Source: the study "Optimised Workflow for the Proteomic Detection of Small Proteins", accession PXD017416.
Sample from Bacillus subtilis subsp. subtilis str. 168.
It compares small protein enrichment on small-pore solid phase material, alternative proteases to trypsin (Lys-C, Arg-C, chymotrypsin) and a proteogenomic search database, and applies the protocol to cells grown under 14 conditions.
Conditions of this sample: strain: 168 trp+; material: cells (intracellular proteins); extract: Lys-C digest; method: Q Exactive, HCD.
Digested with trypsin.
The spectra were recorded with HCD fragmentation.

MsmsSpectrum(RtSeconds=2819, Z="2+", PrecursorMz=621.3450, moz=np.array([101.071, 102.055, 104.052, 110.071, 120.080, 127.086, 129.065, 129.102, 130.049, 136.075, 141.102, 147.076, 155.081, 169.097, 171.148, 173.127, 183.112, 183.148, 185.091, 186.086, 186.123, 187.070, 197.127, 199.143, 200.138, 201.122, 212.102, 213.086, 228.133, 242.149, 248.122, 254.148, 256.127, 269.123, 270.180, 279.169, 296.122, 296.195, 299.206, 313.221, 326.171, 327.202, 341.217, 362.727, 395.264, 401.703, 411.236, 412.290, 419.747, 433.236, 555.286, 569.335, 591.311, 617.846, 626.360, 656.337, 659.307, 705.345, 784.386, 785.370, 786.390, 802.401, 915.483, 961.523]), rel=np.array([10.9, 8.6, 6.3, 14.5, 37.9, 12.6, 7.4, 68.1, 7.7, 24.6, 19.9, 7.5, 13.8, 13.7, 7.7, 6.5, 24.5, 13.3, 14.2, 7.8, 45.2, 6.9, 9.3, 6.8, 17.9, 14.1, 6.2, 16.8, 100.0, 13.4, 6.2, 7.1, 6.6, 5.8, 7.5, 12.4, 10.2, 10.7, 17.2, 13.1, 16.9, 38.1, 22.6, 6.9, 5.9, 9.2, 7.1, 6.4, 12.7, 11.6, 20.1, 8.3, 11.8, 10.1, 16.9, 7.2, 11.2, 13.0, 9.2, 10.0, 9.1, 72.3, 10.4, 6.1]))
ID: GAVVLPNGTGKTQ (high)
Mods: none
Calculated mass: 1240.6776 Da
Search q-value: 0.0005
Protein match: Large ribosomal subunit protein uL1 (rplA, Q06797)
Position in protein: 61-73
Order not fixed by the main ion series: G1-A2, G8-T9, G10-K11
Explained peaks:
m/z 101.071: a2
m/z 129.065: b2
m/z 130.049: y1-NH3
m/z 147.076: y1
m/z 200.138: a3
m/z 228.133: b3
m/z 248.122: y2
m/z 269.123: internal-PNG
m/z 270.180: internal-AVV
m/z 299.206: a4
m/z 327.202: b4
m/z 401.703: y8++
m/z 433.236: y4
m/z 555.286: internal-PNGTGK
m/z 591.311: y6
m/z 705.345: y7
m/z 784.386: y8-H2O
m/z 785.370: y8-NH3
m/z 802.401: y8
m/z 915.483: y9